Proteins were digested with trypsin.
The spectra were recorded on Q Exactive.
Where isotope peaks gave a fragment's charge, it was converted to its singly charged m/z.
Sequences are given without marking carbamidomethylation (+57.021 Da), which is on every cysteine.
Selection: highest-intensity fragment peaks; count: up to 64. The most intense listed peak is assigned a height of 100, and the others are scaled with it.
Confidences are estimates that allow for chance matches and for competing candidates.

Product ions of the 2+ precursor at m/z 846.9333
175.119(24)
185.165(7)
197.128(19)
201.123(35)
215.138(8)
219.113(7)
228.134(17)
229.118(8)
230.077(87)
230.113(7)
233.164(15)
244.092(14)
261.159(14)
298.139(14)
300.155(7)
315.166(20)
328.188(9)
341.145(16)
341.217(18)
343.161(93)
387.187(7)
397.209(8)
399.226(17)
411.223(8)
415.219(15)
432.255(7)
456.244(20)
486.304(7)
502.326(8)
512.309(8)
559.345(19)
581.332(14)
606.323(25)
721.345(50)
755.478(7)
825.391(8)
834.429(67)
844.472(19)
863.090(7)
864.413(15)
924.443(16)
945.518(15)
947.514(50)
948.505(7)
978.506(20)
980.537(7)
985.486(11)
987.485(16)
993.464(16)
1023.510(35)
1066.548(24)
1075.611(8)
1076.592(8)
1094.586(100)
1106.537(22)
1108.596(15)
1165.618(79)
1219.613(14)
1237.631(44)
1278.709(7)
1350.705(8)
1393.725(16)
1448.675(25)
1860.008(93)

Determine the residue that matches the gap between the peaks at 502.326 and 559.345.
Between the peaks lies a gap of 57.019, matching glycine (G), for which the residue mass is 57.021.

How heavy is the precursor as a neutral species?
From (m/z − 1.00728) × 2 we get 1691.852 Da.

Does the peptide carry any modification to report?
None to report.

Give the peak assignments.
230.08 (b2), 315.17 (a3), 341.22 (int NLI), 343.16 (b3), 387.19 (int TADV), 456.24 (b4), 502.33 (y4), 559.35 (y5), 844.47 (y8), 945.52 (y9), 1108.60 (y10), 1219.61 (y11-H2O), 1237.63 (y11), 1350.71 (y12), 1448.68 (b13)

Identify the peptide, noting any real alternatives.
#1 DNLIEYTADVGKELL [strong, 90%]

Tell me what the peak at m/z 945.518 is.
m/z: 945.518 | Ion: y9 | Description: the last 9 residues (TADVGKELL), charge 1+

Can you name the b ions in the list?
b2, b3, b4 and b13.

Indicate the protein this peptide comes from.
(S)-3-amino-2-methylpropionate transaminase (NEMVEDRAFT_v1g227385, A7SPT6), residues 357 to 371.